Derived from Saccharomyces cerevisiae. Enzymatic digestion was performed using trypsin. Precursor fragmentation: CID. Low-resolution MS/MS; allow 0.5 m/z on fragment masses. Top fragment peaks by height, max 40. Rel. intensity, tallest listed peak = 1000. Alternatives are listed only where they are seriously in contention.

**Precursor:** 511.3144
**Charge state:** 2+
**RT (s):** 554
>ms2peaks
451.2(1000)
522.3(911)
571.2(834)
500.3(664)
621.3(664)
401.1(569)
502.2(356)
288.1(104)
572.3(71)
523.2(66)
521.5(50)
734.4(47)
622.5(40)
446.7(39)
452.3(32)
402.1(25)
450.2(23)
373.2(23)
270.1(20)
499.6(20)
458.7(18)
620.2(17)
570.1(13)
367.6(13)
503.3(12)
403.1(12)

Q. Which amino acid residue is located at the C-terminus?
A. Lysine, symbol K.

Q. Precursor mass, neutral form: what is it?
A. It comes to 1020.614 Da, via (m/z − 1.00728) × 2.

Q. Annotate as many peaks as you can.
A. 270.1: b3-H2O | 288.1: b3 | 373.2: a4 | 401.1: b4 | 402.1: b4 13C | 446.7: y6++ | 451.2: y1 | 452.3: y1 13C | 500.3: b5 | 502.2: p-H2O++ | 522.3: y2 | 523.2: y2 13C | 571.2: b6 | 572.3: b6 13C | 621.3: y3 | 622.5: y3 13C | 734.4: y4

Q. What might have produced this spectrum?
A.
1. (ac)-SSAIVAK(itraq8): 0.99